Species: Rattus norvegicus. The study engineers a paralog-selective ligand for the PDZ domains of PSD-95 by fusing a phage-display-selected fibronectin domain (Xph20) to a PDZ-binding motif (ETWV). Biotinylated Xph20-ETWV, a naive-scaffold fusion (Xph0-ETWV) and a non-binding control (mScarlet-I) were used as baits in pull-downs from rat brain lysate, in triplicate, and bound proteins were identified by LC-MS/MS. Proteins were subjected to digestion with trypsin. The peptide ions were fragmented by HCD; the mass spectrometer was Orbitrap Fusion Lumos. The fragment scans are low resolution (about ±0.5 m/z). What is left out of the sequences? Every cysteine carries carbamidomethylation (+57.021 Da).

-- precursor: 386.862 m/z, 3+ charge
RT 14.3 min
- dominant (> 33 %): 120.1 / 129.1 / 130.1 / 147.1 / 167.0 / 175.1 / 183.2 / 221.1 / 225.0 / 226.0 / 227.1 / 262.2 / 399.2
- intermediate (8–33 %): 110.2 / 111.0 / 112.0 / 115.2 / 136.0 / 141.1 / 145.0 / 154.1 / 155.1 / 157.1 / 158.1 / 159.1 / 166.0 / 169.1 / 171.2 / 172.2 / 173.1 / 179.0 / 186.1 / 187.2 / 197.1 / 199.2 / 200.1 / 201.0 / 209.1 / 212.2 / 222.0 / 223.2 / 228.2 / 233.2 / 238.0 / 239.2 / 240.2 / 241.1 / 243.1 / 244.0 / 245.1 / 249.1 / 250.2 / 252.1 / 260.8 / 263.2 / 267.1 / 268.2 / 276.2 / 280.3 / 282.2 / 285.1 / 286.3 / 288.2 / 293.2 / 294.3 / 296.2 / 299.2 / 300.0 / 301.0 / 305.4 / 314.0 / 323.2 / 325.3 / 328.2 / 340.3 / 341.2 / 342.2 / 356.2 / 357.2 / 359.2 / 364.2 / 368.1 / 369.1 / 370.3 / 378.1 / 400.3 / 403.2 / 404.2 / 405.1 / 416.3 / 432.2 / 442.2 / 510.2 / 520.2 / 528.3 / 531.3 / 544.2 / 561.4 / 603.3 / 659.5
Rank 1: AQRFQEHSR (prob. 99%)
Mods: none; Share of listed intensity explained: 16%; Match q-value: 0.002; Order not shown by the fragments: none
Annotated peaks: imm. F (120.1) | y1 (175.1) | b2 (200.1) | b4++ (252.1) | y2 (262.2) | a3 (328.2) | b3 (356.2) | y3 (399.2) | y4 (528.3) | y8++ (544.2)